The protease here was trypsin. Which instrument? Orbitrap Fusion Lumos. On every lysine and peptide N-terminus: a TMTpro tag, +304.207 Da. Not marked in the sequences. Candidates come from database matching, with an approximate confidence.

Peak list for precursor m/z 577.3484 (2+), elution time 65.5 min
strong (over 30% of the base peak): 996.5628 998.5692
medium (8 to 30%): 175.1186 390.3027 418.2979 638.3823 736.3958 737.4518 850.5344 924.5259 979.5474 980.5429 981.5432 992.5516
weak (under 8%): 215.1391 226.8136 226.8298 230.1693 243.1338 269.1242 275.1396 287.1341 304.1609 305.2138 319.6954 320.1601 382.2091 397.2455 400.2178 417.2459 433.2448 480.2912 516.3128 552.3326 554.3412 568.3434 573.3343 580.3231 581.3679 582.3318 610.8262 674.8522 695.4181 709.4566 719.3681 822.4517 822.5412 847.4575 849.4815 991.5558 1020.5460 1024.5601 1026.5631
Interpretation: IYGVLER
Match confidence: high
Not ruled out: none close
Elemental formula: C47[13C]7H89N11[15N]2O14
Calculated mass: 1152.6827 Da
Precursor mass error: -0.4 ppm
Explained intensity: 35%
Backbone bonds with an ion: 6 of 6
Observed mass: 1152.682 Da
Stretches of unproven order: none
Peak identities: y(1) (175.1186), y(2) (304.1609), y(3) (417.2459), y(4) (516.3128), y(5) (573.3343), y(6) (736.3958), b(1) (418.2979), b(3) (638.3823), b(4) (737.4518), b(5) (850.5344), y(2)-NH3 (287.1341), y(3)-NH3 (400.2178), y(6)-NH3 (719.3681), a(1) (390.3027), a(4) (709.4566), a(5) (822.5412), precursor-H2O^2+ (568.3434), int YGV (320.1601), int YGVL (433.2448), whole tag (305.2138)